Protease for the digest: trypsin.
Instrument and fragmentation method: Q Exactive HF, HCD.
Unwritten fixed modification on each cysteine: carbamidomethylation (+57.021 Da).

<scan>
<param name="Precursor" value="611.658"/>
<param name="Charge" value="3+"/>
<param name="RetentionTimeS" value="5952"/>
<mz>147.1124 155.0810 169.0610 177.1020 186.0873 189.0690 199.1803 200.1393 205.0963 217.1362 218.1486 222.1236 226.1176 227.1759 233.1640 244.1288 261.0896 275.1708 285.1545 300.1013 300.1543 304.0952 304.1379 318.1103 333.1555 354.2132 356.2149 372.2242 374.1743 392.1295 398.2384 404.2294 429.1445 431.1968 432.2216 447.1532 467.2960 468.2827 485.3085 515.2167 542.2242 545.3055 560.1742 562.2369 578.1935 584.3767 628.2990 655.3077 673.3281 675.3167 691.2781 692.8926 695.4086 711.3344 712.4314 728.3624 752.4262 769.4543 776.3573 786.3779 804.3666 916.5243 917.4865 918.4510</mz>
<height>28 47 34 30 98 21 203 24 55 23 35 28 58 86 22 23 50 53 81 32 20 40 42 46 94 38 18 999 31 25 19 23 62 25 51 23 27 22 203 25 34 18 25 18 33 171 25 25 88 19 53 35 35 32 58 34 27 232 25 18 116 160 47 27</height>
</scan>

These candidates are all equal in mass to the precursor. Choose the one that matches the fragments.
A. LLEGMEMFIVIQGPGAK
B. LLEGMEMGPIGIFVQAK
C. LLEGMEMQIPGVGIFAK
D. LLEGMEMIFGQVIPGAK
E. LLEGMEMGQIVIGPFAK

It's D: LLEGMEMIFGQVIPGAK.

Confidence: high, 99%
Fragment assignments:
147.1124	y1
155.0810	int PG
177.1020	int FG-CO
186.0873	int GQ
189.0690	int GM
199.1803	a2
200.1393	y2-H2O
205.0963	int FG
218.1486	y2
226.1176	int PGA
227.1759	b2
261.0896	int ME
275.1708	y3
285.1545	int GQV
300.1013	int EGM-H2O
300.1543	int LEG
318.1103	int EGM
333.1555	int FGQ
354.2132	y4-H2O
356.2149	b3
372.2242	y4
374.1743	int EMI
392.1295	int MEM
398.2384	int GQVI
431.1968	int LEGM
432.2216	int FGQV
447.1532	int EGME
468.2827	y5-NH3
485.3085	y5
584.3767	y6
655.3077	b6-H2O
673.3281	b6
695.4086	y7-NH3
712.4314	y7
752.4262	y8-NH3
769.4543	y8
804.3666	b7
916.5243	y9